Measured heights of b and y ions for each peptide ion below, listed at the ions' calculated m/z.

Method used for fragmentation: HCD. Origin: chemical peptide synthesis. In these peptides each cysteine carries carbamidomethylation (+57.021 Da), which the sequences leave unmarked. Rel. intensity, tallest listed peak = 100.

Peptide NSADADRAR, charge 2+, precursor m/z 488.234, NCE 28
• 175.119 → 45 <y1>
• 202.082 → 27 <b2>
• 246.156 → 13 <y2>
• 273.119 → 9 <b3>
• 294.664 → 100 <y5++>
• 352.178 → 9 <y6++>
• 387.696 → 13 <y7++>
• 388.146 → 9 <b4>
• 402.257 → 42 <y3>
• 431.212 → 20 <y8++>
• 574.210 → 18 <b6>
• 588.321 → 10 <y5>
• 730.311 → 6 <b7>
• 774.385 → 8 <y7>
• 801.349 → 12 <b8>

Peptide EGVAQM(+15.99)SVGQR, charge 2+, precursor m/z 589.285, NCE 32
• 175.119 → 28 <y1>
• 187.071 → 51 <b2>
• 286.140 → 41 <b3>
• 303.178 → 11 <y2>
• 357.177 → 8 <b4>
• 360.199 → 77 <y3>
• 411.200 → 14 <y7++>
• 446.719 → 26 <y8++>
• 459.267 → 28 <y4>
• 485.235 → 6 <b5>
• 496.253 → 8 <y9++>
• 546.299 → 85 <y5>
• 693.335 → 100 <y6>
• 821.393 → 61 <y7>
• 875.393 → 9 <b9>
• 892.431 → 79 <y8>
• 991.499 → 4 <y9>

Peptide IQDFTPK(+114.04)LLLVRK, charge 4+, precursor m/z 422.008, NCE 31
• 147.113 → 3 <y1>
• 242.150 → 14 <b2>
• 258.187 → 4 <y4++>
• 303.214 → 6 <y2>
• 314.729 → 4 <y5++>
• 357.177 → 28 <b3>
• 360.913 → 9 <y8+++>
• 371.271 → 3 <y6++>
• 402.282 → 23 <y3>
• 492.340 → 8 <y7++>
• 504.245 → 6 <b4>
• 513.640 → 2 <b12+++>
• 515.366 → 35 <y4>
• 540.866 → 100 <y8++>
• 591.390 → 9 <y9++>
• 605.293 → 2 <b5>
• 628.450 → 26 <y5>
• 664.924 → 1 <y10++>
• 741.535 → 21 <y6>
• 983.672 → 4 <y7>
• 1080.725 → 1 <y8>

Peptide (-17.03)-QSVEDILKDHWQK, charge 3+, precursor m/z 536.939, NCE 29
• 147.113 → 9 <y1>
• 199.071 → 7 <b2>
• 275.171 → 4 <y2>
• 298.140 → 9 <b3>
• 299.658 → 5 <y4++>
• 357.172 → 2 <y5++>
• 421.219 → 9 <y6++>
• 427.182 → 5 <b4>
• 461.251 → 8 <y3>
• 477.761 → 21 <y7++>
• 534.303 → 26 <y8++>
• 542.209 → 9 <b5>
• 574.783 → 5 <b10++>
• 591.817 → 71 <y9++>
• 598.310 → 6 <y4>
• 655.293 → 2 <b6>
• 656.338 → 100 <y10++>
• 667.822 → 2 <b11++>
• 705.872 → 16 <y11++>
• 713.337 → 8 <y5>
• 731.852 → 5 <b12++>
• 749.388 → 5 <y12++>
• 841.432 → 8 <y6>
• 954.516 → 4 <y7>
• 1011.499 → 2 <b9>
• 1148.558 → 2 <b10>

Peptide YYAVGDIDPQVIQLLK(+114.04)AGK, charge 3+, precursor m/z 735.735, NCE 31
• 147.113 → 6 <y1>
• 204.134 → 18 <y2>
• 275.171 → 35 <y3>
• 327.134 → 97 <b2>
• 398.171 → 87 <b3>
• 436.272 → 2 <y7++>
• 492.814 → 5 <y8++>
• 497.239 → 11 <b4>
• 517.309 → 41 <y4>
• 606.377 → 2 <y10++>
• 630.393 → 38 <y5>
• 654.904 → 100 <y11++>
• 669.288 → 6 <b6>
• 712.417 → 13 <y12++>
• 743.477 → 38 <y6>
• 768.959 → 5 <y13++>
• 782.372 → 6 <b7>
• 826.473 → 2 <y14++>
• 854.983 → 26 <y15++>
• 871.536 → 50 <y7>
• 897.399 → 21 <b8>
• 904.517 → 11 <y16++>
• 940.036 → 22 <y17++>
• 984.620 → 67 <y8>
• 1021.568 → 4 <y18++>
• 1083.688 → 23 <y9>
• 1122.510 → 17 <b10>
• 1211.747 → 6 <y10>
• 1221.579 → 8 <b11>
• 1308.800 → 46 <y11>
• 1423.827 → 13 <y12>

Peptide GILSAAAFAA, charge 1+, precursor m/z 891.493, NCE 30
• 161.092 → 6 <y2>
• 171.113 → 18 <b2>
• 284.197 → 34 <b3>
• 308.160 → 21 <y3>
• 371.229 → 15 <b4>
• 442.266 → 29 <b5>
• 513.303 → 66 <b6>
• 584.340 → 100 <b7>
• 731.409 → 39 <b8>
• 802.446 → 11 <b9>

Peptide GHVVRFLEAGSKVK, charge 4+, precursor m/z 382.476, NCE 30
• 147.113 → 22 <y1>
• 195.088 → 100 <b2>
• 231.158 → 19 <y4++>
• 246.181 → 33 <y2>
• 275.166 → 12 <b5++>
• 294.156 → 18 <b3>
• 348.701 → 34 <b6++>
• 405.243 → 45 <b7++>
• 461.308 → 17 <y4>
• 469.764 → 59 <b8++>
• 505.283 → 21 <b9++>
• 518.330 → 45 <y5>
• 533.793 → 16 <b10++>
• 589.367 → 26 <y6>
• 617.369 → 20 <y11++>
• 696.394 → 22 <b6>
• 938.521 → 12 <b8>

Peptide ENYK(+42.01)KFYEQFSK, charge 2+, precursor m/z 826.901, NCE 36
• 147.113 → 48 <y1>
• 234.145 → 100 <y2>
• 244.093 → 79 <b2>
• 381.213 → 71 <y3>
• 407.156 → 19 <b3>
• 509.272 → 32 <y4>
• 538.774 → 2 <y8++>
• 577.262 → 11 <b4>
• 623.827 → 10 <y9++>
• 638.314 → 32 <y5>
• 705.357 → 8 <b5>
• 801.378 → 47 <y6>
• 852.425 → 15 <b6>
• 948.446 → 62 <y7>
• 1015.488 → 6 <b7>
• 1076.541 → 55 <y8>
• 1144.531 → 4 <b8>
• 1246.647 → 16 <y9>
• 1409.710 → 2 <y10>

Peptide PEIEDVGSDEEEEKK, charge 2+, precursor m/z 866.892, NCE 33
• 147.113 → 14 <y1>
• 227.103 → 100 <b2>
• 275.208 → 12 <y2>
• 340.187 → 25 <b3>
• 469.229 → 13 <b4>
• 533.293 → 9 <y4>
• 584.256 → 30 <b5>
• 662.336 → 6 <y5>
• 791.378 → 13 <y6>
• 993.437 → 11 <y8>
• 1050.459 → 43 <y9>
• 1149.527 → 22 <y10>
• 1264.554 → 19 <y11>
• 1393.597 → 16 <y12>
• 1506.681 → 17 <y13>

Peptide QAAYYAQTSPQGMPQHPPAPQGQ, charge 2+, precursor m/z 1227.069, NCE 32
• 136.074 → 23 <immonium Y>
• 200.103 → 15 <b2>
• 271.140 → 22 <b3>
• 429.209 → 25 <y4>
• 434.203 → 12 <b4>
• 500.246 → 3 <y5>
• 597.267 → 10 <b5>
• 668.304 → 10 <b6>
• 694.352 → 100 <y7>
• 735.351 → 3 <y14++>
• 796.362 → 4 <b7>
• 831.411 → 12 <y8>
• 880.396 → 6 <b16++>
• 984.442 → 3 <b9>
• 1056.522 → 49 <y10>
• 1187.563 → 4 <y11>
• 1209.553 → 4 <b11>
• 1244.584 → 11 <y12>
• 1372.643 → 3 <y13>
• 1469.695 → 48 <y14>
• 1556.727 → 19 <y15>
• 1657.775 → 14 <y16>
• 1785.834 → 2 <y17>
• 1856.839 → 6 <b17>

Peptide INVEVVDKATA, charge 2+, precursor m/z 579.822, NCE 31
• 191.103 → 10 <y2>
• 228.134 → 100 <b2>
• 327.203 → 19 <b3>
• 390.235 → 13 <y4>
• 456.245 → 8 <b4>
• 505.262 → 15 <y5>
• 604.330 → 24 <y6>
• 703.398 → 24 <y7>
• 832.441 → 26 <y8>
• 931.509 → 23 <y9>
• 968.541 → 9 <b9>
• 1045.552 → 8 <y10>

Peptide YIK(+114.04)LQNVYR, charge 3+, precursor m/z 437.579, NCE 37
• 175.119 → 76 <y1>
• 277.155 → 17 <b2>
• 338.182 → 100 <y2>
• 437.251 → 50 <y3>
• 519.293 → 19 <b3>
• 551.294 → 82 <y4>
• 632.377 → 5 <b4>
• 679.352 → 51 <y5>
• 792.436 → 41 <y6>
• 1034.574 → 4 <y7>

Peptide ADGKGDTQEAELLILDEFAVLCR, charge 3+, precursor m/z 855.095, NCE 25
• 175.119 → 14 <y1>
• 335.150 → 32 <y2>
• 448.234 → 48 <y3>
• 487.215 → 5 <b10++>
• 547.302 → 49 <y4>
• 551.736 → 17 <b11++>
• 608.278 → 49 <b12++>
• 618.339 → 35 <y5>
• 664.820 → 56 <b13++>
• 721.362 → 43 <b14++>
• 731.410 → 100 <y12++>
• 765.408 → 25 <y6>
• 777.904 → 5 <b15++>
• 835.418 → 12 <b16++>
• 894.450 → 19 <y7>
• 899.939 → 9 <b17++>
• 973.422 → 6 <b10>
• 1008.992 → 6 <b19++>
• 1009.477 → 83 <y8>
• 1058.526 → 7 <b20++>
• 1068.038 → 5 <y18++>
• 1102.465 → 17 <b11>
• 1122.561 → 64 <y9>
• 1215.549 → 20 <b12>
• 1235.645 → 28 <y10>
• 1328.633 → 15 <b13>
• 1348.729 → 13 <y11>
• 1441.717 → 11 <b14>
• 1461.813 → 25 <y12>